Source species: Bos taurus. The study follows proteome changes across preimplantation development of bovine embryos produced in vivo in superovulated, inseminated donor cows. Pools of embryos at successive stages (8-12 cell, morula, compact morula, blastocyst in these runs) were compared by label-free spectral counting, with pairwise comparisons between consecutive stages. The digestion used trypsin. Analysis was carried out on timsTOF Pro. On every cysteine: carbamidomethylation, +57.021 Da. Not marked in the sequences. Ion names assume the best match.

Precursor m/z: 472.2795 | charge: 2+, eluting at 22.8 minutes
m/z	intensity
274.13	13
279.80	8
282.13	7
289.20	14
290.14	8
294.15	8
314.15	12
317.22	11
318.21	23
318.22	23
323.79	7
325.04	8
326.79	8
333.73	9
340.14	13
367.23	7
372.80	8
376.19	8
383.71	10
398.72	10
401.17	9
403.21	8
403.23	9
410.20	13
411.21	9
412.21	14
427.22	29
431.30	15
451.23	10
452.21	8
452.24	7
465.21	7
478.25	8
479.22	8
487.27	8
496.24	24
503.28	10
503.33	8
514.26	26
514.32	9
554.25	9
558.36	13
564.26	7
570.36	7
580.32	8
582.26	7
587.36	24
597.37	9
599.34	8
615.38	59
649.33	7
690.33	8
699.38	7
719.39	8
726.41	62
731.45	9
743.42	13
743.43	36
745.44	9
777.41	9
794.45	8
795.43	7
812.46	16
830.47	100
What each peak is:
830.47 → y8
726.41 → y7-NH3
615.38 → y6
743.43 → y7
427.22 → internal-QGQI
514.26 → b5
496.24 → b5-H2O
812.46 → y8-H2O
558.36 → y5
314.15 → internal-QGQ
317.22 → y3
401.17 → internal-SQGQ
Likeliest peptide: LSQGQILGK - firm
Calculated mass: 942.5498 Da; Error: -5.7 ppm; Explained intensity: 44%; Cleavages seen: 6 of 8; Protein: Desmoglein 2 (DSG2, A0AAA9RYG1); Location: 485-493; Organism: Bos taurus; Order not shown by the fragments: L7-K9